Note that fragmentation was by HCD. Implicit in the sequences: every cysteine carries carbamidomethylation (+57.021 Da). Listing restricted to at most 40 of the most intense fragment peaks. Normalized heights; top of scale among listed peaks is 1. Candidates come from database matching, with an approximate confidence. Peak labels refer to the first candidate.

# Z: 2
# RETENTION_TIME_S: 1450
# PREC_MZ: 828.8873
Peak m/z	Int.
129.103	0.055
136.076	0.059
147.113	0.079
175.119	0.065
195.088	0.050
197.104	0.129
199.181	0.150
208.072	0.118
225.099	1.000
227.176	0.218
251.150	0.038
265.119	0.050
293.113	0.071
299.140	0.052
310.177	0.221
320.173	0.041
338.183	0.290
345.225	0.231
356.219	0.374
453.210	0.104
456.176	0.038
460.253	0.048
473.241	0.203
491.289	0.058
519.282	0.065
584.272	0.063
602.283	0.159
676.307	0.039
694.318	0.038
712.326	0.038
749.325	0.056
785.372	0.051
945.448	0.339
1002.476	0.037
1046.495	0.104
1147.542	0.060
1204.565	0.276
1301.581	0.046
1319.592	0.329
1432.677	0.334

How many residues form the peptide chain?
It has 15 residues.

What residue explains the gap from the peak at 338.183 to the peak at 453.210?
The gap comes to 115.027. The residue that fits is aspartate (D), residue mass 115.027.

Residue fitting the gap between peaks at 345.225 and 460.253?
Here the gap is 115.028, a match for aspartate (D) with its residue mass of 115.027.

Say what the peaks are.
y_1 +R 175.119 | y_3 +IG 345.225 | y_4 +D 460.253 | y_6 +CE 749.325 | y_8 +PV 945.448 | y_9 +T 1046.495 | y_10 +T 1147.542 | y_11 +G 1204.565 | y_12 +D 1319.592 | y_13 +L 1432.677 | y_14(2+) +H 785.372 | b_2 +SH 225.099 | b_3 +L 338.183 | b_4 +D 453.210 | b_7 +GTT 712.326 | y_12-H2O 1301.581 | b_3-H2O 320.173 | b_7-H2O 694.318 | a_2 197.104 | int(HL) 251.150

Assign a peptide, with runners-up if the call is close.
1. SHLDGTTPVCEDIGR (confidence 99%)

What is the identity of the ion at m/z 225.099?
The signal at m/z 225.099 corresponds to b_2, namely the first 2 residues (SH), charge 1+.

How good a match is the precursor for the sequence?
The calculated m/z comes out at 828.8859, for an error of +1.6 ppm.